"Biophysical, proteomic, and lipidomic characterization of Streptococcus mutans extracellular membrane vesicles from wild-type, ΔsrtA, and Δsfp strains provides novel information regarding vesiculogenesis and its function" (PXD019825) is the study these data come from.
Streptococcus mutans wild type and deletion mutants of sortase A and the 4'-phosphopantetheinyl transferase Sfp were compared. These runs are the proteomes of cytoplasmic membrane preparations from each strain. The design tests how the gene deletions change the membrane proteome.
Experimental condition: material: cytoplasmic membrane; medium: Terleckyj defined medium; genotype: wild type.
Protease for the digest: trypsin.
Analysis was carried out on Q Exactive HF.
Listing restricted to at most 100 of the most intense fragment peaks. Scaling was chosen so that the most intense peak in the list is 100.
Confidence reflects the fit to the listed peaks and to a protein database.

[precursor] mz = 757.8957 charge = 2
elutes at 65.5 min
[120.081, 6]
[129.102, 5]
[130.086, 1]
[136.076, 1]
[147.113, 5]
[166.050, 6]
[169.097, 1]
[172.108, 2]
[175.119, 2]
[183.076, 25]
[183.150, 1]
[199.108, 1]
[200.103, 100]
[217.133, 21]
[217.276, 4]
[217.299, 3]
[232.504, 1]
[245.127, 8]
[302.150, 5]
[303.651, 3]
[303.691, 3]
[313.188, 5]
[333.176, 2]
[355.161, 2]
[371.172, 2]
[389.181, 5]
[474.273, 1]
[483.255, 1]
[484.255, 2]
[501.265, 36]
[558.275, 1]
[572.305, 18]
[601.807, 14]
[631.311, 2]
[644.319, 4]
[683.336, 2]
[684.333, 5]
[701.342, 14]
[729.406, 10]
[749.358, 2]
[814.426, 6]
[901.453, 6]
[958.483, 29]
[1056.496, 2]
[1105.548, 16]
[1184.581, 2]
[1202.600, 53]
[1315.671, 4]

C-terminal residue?
K (lysine).

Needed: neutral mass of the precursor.
The neutral mass is 1513.777 Da, from (m/z − 1.00728) × 2.

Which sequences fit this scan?
AQIPFGSIEAPAGEK (high)

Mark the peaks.
120.081 immonium F | 129.102 y1-H2O | 130.086 y1-NH3 | 147.113 y1 | 169.097 internal AP | 172.108 a2 | 183.076 b2-NH3 | 200.103 b2 | 217.133 internal PF-CO | 245.127 internal PF | 302.150 internal PFG | 313.188 b3 | 333.176 y3 | 355.161 internal PAGE | 389.181 internal PFGS | 483.255 y5-H2O | 501.265 y5 | 572.305 y6 | 601.807 y12++ | 631.311 internal PFGSIE | 683.336 y7-H2O | 684.333 b7-NH3 | 701.342 y7 | 814.426 y8 | 901.453 y9 | 958.483 y10 | 1105.548 y11 | 1184.581 y12-H2O | 1202.600 y12 | 1315.671 y13

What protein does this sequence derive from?
Nitroreductase family protein (IGS65_006525, A0AAX1K0X5), residues 172 to 186.

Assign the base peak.
At m/z 200.103: b2, corresponding to the first 2 residues (AQ), charge 1+.